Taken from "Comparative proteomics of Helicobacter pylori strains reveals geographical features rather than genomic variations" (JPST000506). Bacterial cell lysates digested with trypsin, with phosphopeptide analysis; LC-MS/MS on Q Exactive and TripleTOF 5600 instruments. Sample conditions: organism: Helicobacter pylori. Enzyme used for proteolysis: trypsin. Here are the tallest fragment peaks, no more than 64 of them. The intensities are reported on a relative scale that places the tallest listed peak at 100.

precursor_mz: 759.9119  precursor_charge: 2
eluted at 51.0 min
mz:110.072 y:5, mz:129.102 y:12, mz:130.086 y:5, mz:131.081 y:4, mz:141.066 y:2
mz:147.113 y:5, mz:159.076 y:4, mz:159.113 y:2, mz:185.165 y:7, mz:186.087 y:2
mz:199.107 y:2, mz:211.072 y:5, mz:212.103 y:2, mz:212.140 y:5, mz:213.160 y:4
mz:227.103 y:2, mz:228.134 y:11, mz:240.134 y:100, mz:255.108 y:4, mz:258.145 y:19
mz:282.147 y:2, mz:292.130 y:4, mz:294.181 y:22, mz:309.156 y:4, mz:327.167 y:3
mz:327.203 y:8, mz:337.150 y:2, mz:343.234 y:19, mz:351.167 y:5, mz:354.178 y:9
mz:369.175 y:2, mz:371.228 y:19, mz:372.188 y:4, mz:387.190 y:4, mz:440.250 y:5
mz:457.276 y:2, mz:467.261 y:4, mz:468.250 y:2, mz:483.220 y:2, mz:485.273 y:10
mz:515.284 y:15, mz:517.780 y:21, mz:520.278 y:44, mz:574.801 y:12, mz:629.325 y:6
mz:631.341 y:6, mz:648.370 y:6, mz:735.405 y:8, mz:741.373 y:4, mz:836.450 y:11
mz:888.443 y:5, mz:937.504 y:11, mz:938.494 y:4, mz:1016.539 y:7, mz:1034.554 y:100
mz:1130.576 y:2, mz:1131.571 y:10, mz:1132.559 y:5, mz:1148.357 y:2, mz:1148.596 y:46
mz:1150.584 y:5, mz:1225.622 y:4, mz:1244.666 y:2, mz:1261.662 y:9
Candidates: {"ASVINPTTSKPEFK": 0.99}
Formula: C68H111N17O22 | Theoretical neutral mass: 1517.8090 Da | Error: +0.2 ppm | From protein: Leucine--tRNA ligase (leuS, A0A438ZK65) | Protein positions: 630-643 | Organism: Helicobacter pylori
Peak assignments: 147.113 is y(1) +K | 294.181 is y(2) +F | 520.278 is y(4) +PE | 648.370 is y(5) +K | 735.405 is y(6) +S | 836.450 is y(7) +T | 937.504 is y(8) +T | 1034.554 is y(9) +P | 517.780 is y(9)^2 | 1148.596 is y(10) +N | 574.801 is y(10)^2 | 1261.662 is y(11) +I | 631.341 is y(11)^2 | 159.076 is b(2) +AS | 258.145 is b(3) +V | 371.228 is b(4) +I | 485.273 is b(5) +N | 129.102 is y(1)-H2O | 130.086 is y(1)-NH3 | 1016.539 is y(9)-H2O | 1130.576 is y(10)-H2O | 1131.571 is y(10)-NH3 | 1244.666 is y(11)-NH3 | 141.066 is b(2)-H2O | 240.134 is b(3)-H2O | 467.261 is b(5)-H2O | 468.250 is b(5)-NH3 | 131.081 is a(2) | 343.234 is a(4) | 457.276 is a(5) | 185.165 is VI-CO internal | 199.107 is PT internal | 212.103 is NP internal | 213.160 is VI internal | 227.103 is PE internal | 228.134 is IN internal | 327.203 is VIN internal | 387.190 is PTTS internal | 515.284 is PTTSK internal